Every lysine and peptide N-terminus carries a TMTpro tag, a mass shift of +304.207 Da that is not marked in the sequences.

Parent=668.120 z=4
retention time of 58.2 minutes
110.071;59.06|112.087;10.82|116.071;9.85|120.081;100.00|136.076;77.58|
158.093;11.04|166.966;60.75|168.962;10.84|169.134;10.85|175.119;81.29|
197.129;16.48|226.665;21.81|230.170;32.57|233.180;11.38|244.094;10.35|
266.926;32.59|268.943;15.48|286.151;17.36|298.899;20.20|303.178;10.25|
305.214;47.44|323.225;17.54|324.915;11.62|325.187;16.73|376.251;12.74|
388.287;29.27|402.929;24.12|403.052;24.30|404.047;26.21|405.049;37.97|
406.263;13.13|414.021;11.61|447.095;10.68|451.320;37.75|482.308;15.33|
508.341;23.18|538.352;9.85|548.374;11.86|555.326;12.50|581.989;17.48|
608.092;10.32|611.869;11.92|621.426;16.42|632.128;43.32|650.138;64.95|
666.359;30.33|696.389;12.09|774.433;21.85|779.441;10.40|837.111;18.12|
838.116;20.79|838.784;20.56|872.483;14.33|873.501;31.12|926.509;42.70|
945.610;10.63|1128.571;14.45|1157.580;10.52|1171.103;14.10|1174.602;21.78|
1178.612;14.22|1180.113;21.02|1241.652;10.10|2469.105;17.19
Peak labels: 175.12 is y_1 +R, 303.18 is y_2 +Q, 666.36 is y_5 +SYL, 779.44 is y_6 +I, 926.51 is y_7 +F, 1128.57 is y_9 +SD, 1241.65 is y_10 +L, 872.48 is b_10^2+, 581.99 is b_10^3+, 158.09 is y_1-NH3, 286.15 is y_2-NH3, 244.09 is int(EGG), 112.09 is immonium R-NH3, 120.08 is immonium F, 136.08 is immonium Y, 305.21 is intact tag
Suggested sequence: KYEGGRELSDFISYLQR (0.90)
Explained intensity: 33%
Bond coverage: 7 of 16
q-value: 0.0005
Source protein: Protein disulfide-isomerase A3 (PDIA3, P30101)
Stretches of unproven order: K1-E7, S9-D10, S13-L15

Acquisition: organism=Homo sapiens. Proteins were proteolysed with trypsin. Mass spectrometer: Orbitrap Exploris 480. Fragmentation method: HCD.